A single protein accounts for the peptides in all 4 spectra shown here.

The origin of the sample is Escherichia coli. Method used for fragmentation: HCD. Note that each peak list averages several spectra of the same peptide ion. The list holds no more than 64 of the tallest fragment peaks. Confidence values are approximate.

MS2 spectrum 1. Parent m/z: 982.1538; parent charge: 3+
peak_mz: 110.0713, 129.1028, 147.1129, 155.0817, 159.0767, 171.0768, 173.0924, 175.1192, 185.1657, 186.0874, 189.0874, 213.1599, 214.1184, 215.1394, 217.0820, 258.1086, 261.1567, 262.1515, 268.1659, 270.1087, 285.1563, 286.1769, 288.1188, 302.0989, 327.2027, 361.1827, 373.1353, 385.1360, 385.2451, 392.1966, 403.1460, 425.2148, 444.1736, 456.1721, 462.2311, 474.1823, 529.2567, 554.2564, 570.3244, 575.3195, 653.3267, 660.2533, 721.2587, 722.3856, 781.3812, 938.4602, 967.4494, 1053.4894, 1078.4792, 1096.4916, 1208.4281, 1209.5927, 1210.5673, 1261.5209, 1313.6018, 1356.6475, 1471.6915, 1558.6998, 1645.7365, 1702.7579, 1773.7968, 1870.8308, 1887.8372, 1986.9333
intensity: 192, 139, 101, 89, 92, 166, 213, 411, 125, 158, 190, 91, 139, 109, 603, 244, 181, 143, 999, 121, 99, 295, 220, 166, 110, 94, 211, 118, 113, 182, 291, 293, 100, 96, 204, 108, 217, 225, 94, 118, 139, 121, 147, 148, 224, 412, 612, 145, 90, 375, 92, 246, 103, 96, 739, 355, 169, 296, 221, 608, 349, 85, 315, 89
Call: QM[Oxidation]LRKATIVNAGSSDFLEGEQVEYSR (almost certain, 99%)
Marked peaks: y1 +R at 175.12, y2 +S at 262.15, y3 +Y at 425.21, y4 +E at 554.26, y5 +V at 653.33, y6 +Q at 781.38, y8 +GE at 967.45, y9 +E at 1096.49, y11 +FL at 1356.65, y13 +SD at 1558.70, y14 +S at 1645.74, y15 +G at 1702.76, y16 +A at 1773.80, y17 +N at 1887.84, y9-18 at 1078.48, int(ATI-18) at 268.17, int(VNA) at 285.16, int(ATI) at 286.18, int(IVN) at 327.20, int(ATIV) at 385.25, int(EGEQ) at 444.17

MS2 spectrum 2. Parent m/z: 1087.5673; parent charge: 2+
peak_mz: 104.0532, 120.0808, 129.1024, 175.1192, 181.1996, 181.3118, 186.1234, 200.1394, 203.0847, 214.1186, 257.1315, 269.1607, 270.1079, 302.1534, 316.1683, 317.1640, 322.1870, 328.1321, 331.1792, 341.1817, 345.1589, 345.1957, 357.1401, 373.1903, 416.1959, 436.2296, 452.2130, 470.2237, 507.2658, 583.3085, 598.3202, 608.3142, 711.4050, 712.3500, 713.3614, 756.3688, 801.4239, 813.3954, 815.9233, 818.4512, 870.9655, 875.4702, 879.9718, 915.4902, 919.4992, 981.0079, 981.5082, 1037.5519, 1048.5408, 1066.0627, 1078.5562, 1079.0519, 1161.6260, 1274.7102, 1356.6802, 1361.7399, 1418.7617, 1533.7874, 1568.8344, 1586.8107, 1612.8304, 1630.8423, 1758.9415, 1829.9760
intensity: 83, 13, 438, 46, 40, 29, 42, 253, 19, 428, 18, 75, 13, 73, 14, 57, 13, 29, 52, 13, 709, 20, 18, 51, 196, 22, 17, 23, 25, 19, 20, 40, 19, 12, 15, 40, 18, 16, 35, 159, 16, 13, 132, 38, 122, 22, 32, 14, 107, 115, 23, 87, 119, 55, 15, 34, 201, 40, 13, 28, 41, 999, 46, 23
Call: [Carbamyl]-GLMAKPDGSIIETPITANFR (almost certain, 99%)
Marked peaks: y1 +R at 175.12, y2 +F at 322.19, y3 +N at 436.23, y4 +A at 507.27, y5 +T at 608.31, y7 +PI at 818.45, y8 +T at 919.50, y9 +E at 1048.54, y10 +I at 1161.63, y11 +I at 1274.71, y12 +S at 1361.74, y13 +G at 1418.76, y14 +D at 1533.79, y15 +P at 1630.84, y15^2+ at 815.92, y16 +K at 1758.94, y16^2+ at 879.97, y17 +A at 1829.98, y17^2+ at 915.49, y18^2+ +M at 981.01, y19^2+ +L at 1037.55, b2 +[Carbamyl]-GL at 214.12, b3 +M at 345.16, b4 +A at 416.20, b7 +KPD at 756.37, b8 +G at 813.40, b13 at 1356.68, y7-17 at 801.42, y15-18 at 1612.83, y16-18^2+ at 870.97, a2 at 186.12, a3 at 317.16, p-18^2+ at 1078.56, p-17^2+ at 1079.05, int(AK) at 200.14, int(MA) at 203.08, int(PDG) at 270.11, int(LMA) at 316.17, int(MAK) at 331.18, int(KPD) at 341.18, int(PDGS) at 357.14, int(PDGSI) at 470.22, int(PDGSII) at 583.31, imm(M) at 104.05, imm(F) at 120.08, y18^2+ 13C at 981.51

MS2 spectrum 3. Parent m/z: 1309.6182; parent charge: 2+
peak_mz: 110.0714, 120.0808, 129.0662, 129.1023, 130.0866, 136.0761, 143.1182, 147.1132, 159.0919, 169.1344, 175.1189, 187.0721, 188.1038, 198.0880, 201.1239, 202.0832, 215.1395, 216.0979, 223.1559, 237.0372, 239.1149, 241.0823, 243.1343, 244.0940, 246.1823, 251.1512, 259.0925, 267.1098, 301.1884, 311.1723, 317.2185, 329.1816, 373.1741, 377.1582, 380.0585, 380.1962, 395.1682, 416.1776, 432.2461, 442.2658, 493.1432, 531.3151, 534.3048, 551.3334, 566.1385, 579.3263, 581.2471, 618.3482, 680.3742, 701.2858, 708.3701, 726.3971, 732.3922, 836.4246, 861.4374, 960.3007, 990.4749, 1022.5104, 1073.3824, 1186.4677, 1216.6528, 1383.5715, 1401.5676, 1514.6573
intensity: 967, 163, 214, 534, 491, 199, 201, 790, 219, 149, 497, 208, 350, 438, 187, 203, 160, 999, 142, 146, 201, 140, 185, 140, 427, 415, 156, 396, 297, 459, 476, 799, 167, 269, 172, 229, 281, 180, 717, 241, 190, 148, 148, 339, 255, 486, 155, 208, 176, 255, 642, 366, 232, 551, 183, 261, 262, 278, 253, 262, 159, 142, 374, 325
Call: NTLLHEQWC[Hex]DLLEENSVDAVK (almost certain, 99%)
Marked peaks: y1 +K at 147.11, y2 +V at 246.18, y3 +A at 317.22, y4 +D at 432.25, y5 +V at 531.32, y6 +S at 618.35, y7 +N at 732.39, y8 +E at 861.44, y9 +E at 990.47, y11 +LL at 1216.65, b2 +NT at 216.10, b3 +L at 329.18, b4 +L at 442.27, b5 +H at 579.33, b6 +E at 708.37, b7 +Q at 836.42, b8 +W at 1022.51, y1-18 at 129.10, y1-17 at 130.09, b2-18 at 198.09, b3-18 at 311.17, a2 at 188.10, a3 at 301.19, a5 at 551.33, a6 at 680.37, int(DA) at 187.07, int(NS) at 202.08, int(TL) at 215.14, int(LH-28) at 223.16, int(HE-28) at 239.11, int(EE-18) at 241.08, int(LE) at 243.13, int(EN) at 244.09, int(LH) at 251.15, int(EE) at 259.09, int(HE) at 267.11, int(SVDA) at 373.17, int(HEQ-18) at 377.16, int(LHE) at 380.20, int(HEQ) at 395.17, int(NSVD) at 416.18, int(HEQW) at 581.25, imm(H) at 110.07, imm(W) at 159.09

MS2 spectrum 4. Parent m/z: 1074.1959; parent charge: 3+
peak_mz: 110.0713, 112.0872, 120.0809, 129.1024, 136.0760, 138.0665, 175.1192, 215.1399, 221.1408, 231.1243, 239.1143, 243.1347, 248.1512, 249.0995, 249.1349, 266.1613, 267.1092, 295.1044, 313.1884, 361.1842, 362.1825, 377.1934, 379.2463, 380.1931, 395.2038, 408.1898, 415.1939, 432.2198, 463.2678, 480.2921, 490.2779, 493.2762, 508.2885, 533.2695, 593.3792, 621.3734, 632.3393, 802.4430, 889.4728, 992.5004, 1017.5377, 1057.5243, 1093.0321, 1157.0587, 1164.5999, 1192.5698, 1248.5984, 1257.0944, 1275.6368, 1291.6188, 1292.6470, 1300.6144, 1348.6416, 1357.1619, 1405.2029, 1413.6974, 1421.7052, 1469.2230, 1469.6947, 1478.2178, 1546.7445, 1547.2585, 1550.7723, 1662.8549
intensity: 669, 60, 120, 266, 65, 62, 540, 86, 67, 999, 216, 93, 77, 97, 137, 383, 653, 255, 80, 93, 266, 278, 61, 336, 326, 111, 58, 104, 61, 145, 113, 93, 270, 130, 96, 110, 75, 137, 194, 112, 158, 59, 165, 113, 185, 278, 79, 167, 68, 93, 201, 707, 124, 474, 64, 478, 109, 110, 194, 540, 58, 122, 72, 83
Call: KHEIISEAEAEVAEIQEQFQSGLVTAGER with a sodium ion in place of a proton (+21.982 Da); the site is not settled (almost certain, 99%)
Marked peaks: y1 +R at 175.12, y3 +GE at 361.18, y4 +A at 432.22, y5 +T at 533.27, y6 +V at 632.34, y8 +GL at 802.44, y9 +S at 889.47, y10 +Q at 1017.54, y11 +F at 1164.60, y12 +Q at 1292.65, y13 +E at 1421.71, y15 +IQ at 1662.85, y18^2+ +VAE[Cation:Na] at 992.50, y21^2+ +EAE at 1157.06, y22^2+ +A at 1192.57, y23^2+ +E at 1257.09, y24^2+ +S at 1300.61, y25^2+ +I at 1357.16, y26^2+ +I at 1413.70, y27^2+ +E at 1478.22, y28^2+ +H at 1546.74, b2 +KH at 266.16, b3 +E at 395.20, b4 +I at 508.29, b5 +I at 621.37, y4-17 at 415.19, y12-17 at 1275.64, y23-17^2+ at 1248.60, y24-18^2+ at 1291.62, y25-17^2+ at 1348.64, y27-18^2+ at 1469.22, y27-17^2+ at 1469.69, b2-18 at 248.15, b2-17 at 249.13, b3-18 at 377.19, b4-18 at 490.28, a4 at 480.29, a5 at 593.38, int(EI-28) at 215.14, int(HE-28) at 239.11, int(EI) at 243.13, int(HE-18) at 249.10, int(HE) at 267.11, int(HEI-18) at 362.18, int(HEI) at 380.19, int(HEII) at 493.28, imm(H) at 110.07, imm(R-17) at 112.09, imm(F) at 120.08, y28^2+ 13C at 1547.26

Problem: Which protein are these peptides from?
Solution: DNA-directed RNA polymerase subunit beta' (rpoC, P0A8T7).

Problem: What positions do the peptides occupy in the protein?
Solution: KHEIISEAEAEVAEIQEQFQSGLVTAGER (650-678), GLMAKPDGSIIETPITANFR (745-764), NTLLHEQWCDLLEENSVDAVK (861-881), QMLRKATIVNAGSSDFLEGEQVEYSR (1259-1284).

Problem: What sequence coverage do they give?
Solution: 96 of its 1407 residues (7%).